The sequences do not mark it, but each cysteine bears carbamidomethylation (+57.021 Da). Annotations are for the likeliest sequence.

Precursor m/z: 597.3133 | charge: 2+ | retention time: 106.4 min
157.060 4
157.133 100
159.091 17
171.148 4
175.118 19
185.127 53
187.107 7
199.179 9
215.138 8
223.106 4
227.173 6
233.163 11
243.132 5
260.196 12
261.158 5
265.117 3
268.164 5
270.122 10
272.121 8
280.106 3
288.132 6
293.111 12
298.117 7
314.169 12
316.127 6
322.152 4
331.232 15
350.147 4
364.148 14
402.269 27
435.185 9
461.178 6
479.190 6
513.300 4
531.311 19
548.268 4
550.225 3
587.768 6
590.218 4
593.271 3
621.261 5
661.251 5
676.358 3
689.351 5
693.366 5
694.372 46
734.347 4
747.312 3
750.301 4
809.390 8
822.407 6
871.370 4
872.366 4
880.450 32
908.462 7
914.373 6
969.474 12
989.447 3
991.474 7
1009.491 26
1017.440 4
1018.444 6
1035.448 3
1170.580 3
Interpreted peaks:
- 260.20: y2
- 331.23: y3
- 402.27: y4
- 531.31: y5
- 694.37: y6
- 880.45: y7
- 1009.49: y8
- 185.13: b2
- 314.17: b3
- 513.30: y5-H2O
- 676.36: y6-H2O
- 991.47: y8-H2O
- 157.13: a2
- 215.14: internal LE-CO
- 243.13: internal LE
- 265.12: internal YE-CO
- 272.12: internal EAA
- 288.13: internal EW-CO
- 293.11: internal YE
- 298.12: internal EW-H2O
- 316.13: internal EW
- 322.15: internal WY-CO
- 350.15: internal WY
- 364.15: internal YEA
- 435.19: internal YEAA
- 461.18: internal EWY-H2O
- 479.19: internal EWY
- 550.23: internal WYEA
- 159.09: immonium W
Rank 1: ALEWYEAALK - very high
Formula: C57H84N12O16
Monoisotopic mass: 1192.6128 Da
Precursor error: -0.7 ppm
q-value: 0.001
Precursor neutral mass: 1192.612 Da

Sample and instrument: The proteins underwent trypsin digestion. Spectra from Q Exactive, fragmentation method HCD.